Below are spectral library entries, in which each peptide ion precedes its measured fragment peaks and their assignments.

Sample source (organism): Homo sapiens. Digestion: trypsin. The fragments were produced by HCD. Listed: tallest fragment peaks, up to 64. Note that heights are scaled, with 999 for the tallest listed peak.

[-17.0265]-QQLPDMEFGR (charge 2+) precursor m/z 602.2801
120.081 195 imm F, 128.070 31, 129.067 418, 129.103 195, 130.086 57, 136.076 155, 142.087 27, 145.097 64, 147.113 179, 158.094 51 y1-NH3
171.077 504, 173.056 58, 175.120 81 y1, 181.061 32, 185.093 149 PD-CO internal, 187.109 94, 189.088 295, 195.076 38, 199.072 73, 200.140 36
201.124 30, 212.104 85 a2, 213.088 218 PD internal, 217.083 663, 218.151 161, 222.087 35 b2-H2O, 229.120 37, 232.120 33, 232.142 193 y2, 240.099 653 b2
284.011 51, 293.114 83, 294.954 50, 301.190 68, 312.157 42, 314.100 39, 318.131 60, 325.189 68 a3, 344.128 67 PDM internal, 353.183 151 b3
365.220 364, 379.210 450 y3, 406.198 47, 426.192 439 y7++, 440.182 58, 473.170 62 PDME internal, 476.252 79, 490.243 43 y4-H2O, 494.264 197, 501.266 53
508.253 342 y4, 509.189 42, 511.218 46, 553.255 38, 612.300 47, 639.295 778 y5, 657.331 507, 754.321 623 y6, 770.411 297, 833.377 55
851.377 999 y7, 885.441 209, 964.450 49, 986.491 270
P(correct): 99%

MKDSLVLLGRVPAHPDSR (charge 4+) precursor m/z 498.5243
102.054 13, 104.052 40 imm M, 110.071 79 imm H, 120.080 20, 129.102 277, 136.075 20, 147.112 17, 173.128 13, 183.148 13, 185.164 11
201.122 12, 237.618 75 y4++, 260.142 26 b2, 262.150 75 y2, 298.138 31 DSL-H2O internal, 316.149 25 DSL internal, 375.168 12 b3, 415.216 20 DSLV internal, 439.916 16 y12+++, 444.497 149
444.553 999, 459.898 11, 461.760 18, 465.765 38 y17++++, 465.918 12, 466.016 42 y17++++ 13C, 472.938 14 y13+++, 474.228 92 y4, 475.271 11, 494.270 14 parent-NH3++++
510.634 20 y14+++, 539.642 30 y15+++, 546.286 60 y10++, 577.985 130 y16+++, 602.827 93 y11++, 605.705 15, 615.349 10, 620.684 83 y17+++, 625.320 16, 634.327 41
638.056 38, 640.285 17, 659.369 119 y12++, 690.901 40 b13++, 698.372 15, 708.904 61 y13++, 745.434 15, 759.429 12 b14++, 765.447 11 y14++, 765.948 13 y14++ 13C
786.406 18, 799.949 16 y15-H2O++, 866.477 18 y16++
P(correct): 99%